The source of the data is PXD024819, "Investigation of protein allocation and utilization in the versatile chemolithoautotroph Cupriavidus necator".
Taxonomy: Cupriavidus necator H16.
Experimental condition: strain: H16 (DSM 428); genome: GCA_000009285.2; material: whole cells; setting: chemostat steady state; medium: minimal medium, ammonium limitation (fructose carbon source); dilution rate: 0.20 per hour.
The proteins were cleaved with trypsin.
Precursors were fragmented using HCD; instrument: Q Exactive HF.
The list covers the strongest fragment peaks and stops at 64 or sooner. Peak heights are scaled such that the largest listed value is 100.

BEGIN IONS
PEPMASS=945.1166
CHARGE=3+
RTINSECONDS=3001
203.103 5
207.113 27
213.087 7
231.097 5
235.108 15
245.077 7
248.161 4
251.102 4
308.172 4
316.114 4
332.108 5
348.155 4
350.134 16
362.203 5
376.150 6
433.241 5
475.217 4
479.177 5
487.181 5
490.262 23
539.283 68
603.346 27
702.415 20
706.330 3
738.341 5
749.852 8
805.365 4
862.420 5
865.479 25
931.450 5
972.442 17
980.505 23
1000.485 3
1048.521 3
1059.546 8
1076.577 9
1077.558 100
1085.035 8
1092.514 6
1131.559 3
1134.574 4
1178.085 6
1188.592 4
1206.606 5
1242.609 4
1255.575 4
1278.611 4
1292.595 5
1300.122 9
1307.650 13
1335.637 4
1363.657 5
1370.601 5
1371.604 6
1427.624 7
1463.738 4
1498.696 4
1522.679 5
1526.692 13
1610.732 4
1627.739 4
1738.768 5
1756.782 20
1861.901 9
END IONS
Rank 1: YADESVGLHPWDGVTEPN[Deamidated]YVLGANTK [0.99]
Modified residues: deamidation on N18
Elemental formula: C127H185N31O43
Calculated monoisotopic mass: 2832.3243 Da
Share of listed intensity explained: 88%
Backbone bonds with an ion: 21 of 25
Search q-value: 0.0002
Species: Cupriavidus necator
Precursor neutral mass: 2832.328 Da
Residues whose order the peaks leave open: G7-H9, P10-W11, T25-K26
Peak assignments: internal-TE-CO at 203.103, a2 at 207.113, internal-PN[Deamidated] at 213.087, internal-TE at 231.097, b2 at 235.108, internal-DE at 245.077, y2 at 248.161, internal-GLH at 308.172, internal-ADE at 316.114, internal-DES at 332.108, b3 at 350.134, y3 at 362.203, internal-PN[Deamidated]Y at 376.150, y4 at 433.241, internal-PN[Deamidated]YV at 475.217, b4 at 479.177, y5 at 490.262, y10^2+ at 539.283, y6 at 603.346, y7 at 702.415, b15-H2O^2+ at 805.365, y8 at 865.479, y17^2+ at 931.450, b9 at 972.442, y9 at 980.505, y10-H2O at 1059.546, y10 at 1077.558, y20^2+ at 1085.035, y21^2+ at 1134.574, y22^2+ at 1178.085, y11-H2O at 1188.592, y11 at 1206.606, y23^2+ at 1242.609, b11 at 1255.575, y24^2+ at 1300.122, y12 at 1307.650, y25^2+ at 1335.637, b12 at 1370.601, b12 M+1 at 1371.604, b13 at 1427.624, y14 at 1463.738, a14 at 1498.696, b14 at 1526.692, b15 at 1627.739, b16-H2O at 1738.768, b16 at 1756.782, y17 at 1861.901